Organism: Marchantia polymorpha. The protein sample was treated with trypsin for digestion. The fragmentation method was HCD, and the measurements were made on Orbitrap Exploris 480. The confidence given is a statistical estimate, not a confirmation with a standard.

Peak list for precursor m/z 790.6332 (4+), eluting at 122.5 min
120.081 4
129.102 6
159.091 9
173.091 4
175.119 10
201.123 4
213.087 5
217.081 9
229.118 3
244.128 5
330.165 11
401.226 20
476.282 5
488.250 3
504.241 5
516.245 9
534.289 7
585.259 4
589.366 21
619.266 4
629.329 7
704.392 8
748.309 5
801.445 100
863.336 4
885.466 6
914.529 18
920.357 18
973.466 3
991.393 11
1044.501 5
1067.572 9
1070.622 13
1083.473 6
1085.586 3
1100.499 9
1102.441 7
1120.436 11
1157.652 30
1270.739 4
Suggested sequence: ATSTKPADLLSLLAGLDEGSVEAGDEDAEER, probability 90%
PTMs: none
Bonds covered: 11 of 30
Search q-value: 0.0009
Observed mass: 3158.504 Da
Residues whose order the peaks leave open: A1-T2, S3-L9, L10-S11, L12-V21, A28-E30
Identified fragments: 920.357 -> y8 | 991.393 -> y9 | 1120.436 -> y10 | 175.119 -> y1 | 1067.572 -> b11-H2O | 534.289 -> b11-H2O++ | 885.466 -> b9 | 748.309 -> y6 | 504.241 -> y4 | 244.128 -> GSV internal | 619.266 -> y5 | 173.091 -> b2 | 863.336 -> y7 | 1085.586 -> b11